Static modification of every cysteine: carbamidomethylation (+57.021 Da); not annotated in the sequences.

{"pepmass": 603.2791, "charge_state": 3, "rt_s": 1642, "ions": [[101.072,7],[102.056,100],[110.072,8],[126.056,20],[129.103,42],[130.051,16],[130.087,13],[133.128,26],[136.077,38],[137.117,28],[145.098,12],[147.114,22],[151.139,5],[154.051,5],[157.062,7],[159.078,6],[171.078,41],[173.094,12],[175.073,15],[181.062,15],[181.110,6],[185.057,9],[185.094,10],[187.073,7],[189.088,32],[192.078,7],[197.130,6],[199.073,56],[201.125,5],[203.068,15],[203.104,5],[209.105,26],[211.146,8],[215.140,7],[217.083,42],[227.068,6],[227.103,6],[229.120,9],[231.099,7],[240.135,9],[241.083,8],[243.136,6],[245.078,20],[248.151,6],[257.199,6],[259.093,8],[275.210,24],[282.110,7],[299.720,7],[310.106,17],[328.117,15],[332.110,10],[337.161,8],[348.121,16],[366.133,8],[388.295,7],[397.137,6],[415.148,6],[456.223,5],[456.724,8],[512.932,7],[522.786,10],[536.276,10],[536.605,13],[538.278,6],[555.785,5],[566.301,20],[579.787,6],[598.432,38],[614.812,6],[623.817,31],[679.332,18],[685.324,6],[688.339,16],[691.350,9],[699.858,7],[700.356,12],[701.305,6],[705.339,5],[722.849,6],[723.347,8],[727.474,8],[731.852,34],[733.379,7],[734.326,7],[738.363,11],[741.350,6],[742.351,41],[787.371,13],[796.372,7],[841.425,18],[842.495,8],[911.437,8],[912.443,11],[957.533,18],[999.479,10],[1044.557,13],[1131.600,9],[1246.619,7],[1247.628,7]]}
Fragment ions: 147.114 y1; 275.210 y2; 388.295 y3; 598.432 y5; 299.720 y5²⁺; 727.474 y6; 842.495 y7; 957.533 y8; 1044.557 y9; 522.786 y9²⁺; 1131.600 y10; 566.301 y10²⁺; 1246.619 y11; 623.817 y11²⁺; 688.339 y12²⁺; 731.852 y13²⁺; 796.372 y14²⁺; 217.083 b2; 129.103 y1-H2O; 130.087 y1-NH3; 257.199 y2-H2O; 614.812 y11-H2O²⁺; 679.332 y12-H2O²⁺; 722.849 y13-H2O²⁺; 723.347 y13-NH3²⁺; 787.371 y14-H2O²⁺; 199.073 b2-H2O; 328.117 b3-H2O; 415.148 b4-H2O; 102.056 a1; 189.088 a2; 157.062 int. SS-H2O; 175.073 int. SS; 185.057 int. DS-H2O; 203.068 int. DS; 211.146 int. PL; 227.068 int. ED-H2O; 227.103 int. EP; 245.078 int. ED; 332.110 int. SED; 1247.628 y11 13C
Best hit: ESESEDSSDDEPLIKK
Posterior probability: 99%
Formula: C73H118N18O35
Source protein: Protein DEK (DEK, P35659)
Position in protein: 300-315
Measured neutral mass: 1806.815 Da
Order not fixed by the main ion series: E1-S2, P12-L13

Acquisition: Source organism: Homo sapiens. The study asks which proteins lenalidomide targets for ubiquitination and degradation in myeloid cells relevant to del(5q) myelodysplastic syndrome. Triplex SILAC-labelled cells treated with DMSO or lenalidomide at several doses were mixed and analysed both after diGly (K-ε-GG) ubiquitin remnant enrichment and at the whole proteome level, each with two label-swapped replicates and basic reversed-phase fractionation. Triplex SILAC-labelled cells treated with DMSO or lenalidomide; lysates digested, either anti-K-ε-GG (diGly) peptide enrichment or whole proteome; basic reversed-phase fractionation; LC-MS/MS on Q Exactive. The sample: extract: whole proteome; method: triplex SILAC (light/medium/heavy), basic reversed-phase fractionation, Q Exactive; silac mix: light DMSO, medium lenalidomide 1 uM, heavy lenalidomide 10 uM; fraction: A. Enzymatic digestion was performed using trypsin. These are HCD spectra.